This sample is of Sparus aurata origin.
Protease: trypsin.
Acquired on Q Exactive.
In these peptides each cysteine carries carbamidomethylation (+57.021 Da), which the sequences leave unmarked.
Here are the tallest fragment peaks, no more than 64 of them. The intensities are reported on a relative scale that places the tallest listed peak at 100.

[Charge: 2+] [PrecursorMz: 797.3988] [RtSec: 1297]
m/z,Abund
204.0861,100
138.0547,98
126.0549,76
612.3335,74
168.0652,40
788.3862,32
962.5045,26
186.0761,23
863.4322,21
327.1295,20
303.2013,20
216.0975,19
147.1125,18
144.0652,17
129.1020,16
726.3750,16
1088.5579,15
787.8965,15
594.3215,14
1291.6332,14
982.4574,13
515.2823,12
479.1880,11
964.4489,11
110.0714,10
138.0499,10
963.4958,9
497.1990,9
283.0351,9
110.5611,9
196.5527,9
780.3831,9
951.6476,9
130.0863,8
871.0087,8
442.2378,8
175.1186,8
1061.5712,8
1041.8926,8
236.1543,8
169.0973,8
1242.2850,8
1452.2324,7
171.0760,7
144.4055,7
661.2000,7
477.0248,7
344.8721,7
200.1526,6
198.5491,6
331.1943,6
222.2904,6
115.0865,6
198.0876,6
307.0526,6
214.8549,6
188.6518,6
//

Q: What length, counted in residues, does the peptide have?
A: Its length is 15 residues.

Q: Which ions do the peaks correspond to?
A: y_6 (612.3335), parent-H2O++ (788.3862), y_9 (962.5045), y_8 (863.4322), b_3-H2O (327.1295), y_3 (303.2013), y_1 (147.1125), y_1-H2O (129.1020), y_7 (726.3750), y_6-H2O (594.3215), b_9 (982.4574), y_5 (515.2823), b_9-H2O (964.4489), Imm-H (110.0714), y_1-NH3 (130.0863), y_10 (1061.5712)

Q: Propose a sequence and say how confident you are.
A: ESQSTVVHNPPDGVK
Reliability: 0.99

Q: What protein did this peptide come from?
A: calcium/calmodulin-dependent protein kinase (camk2g, A0A671WWU9), residues 379 to 393.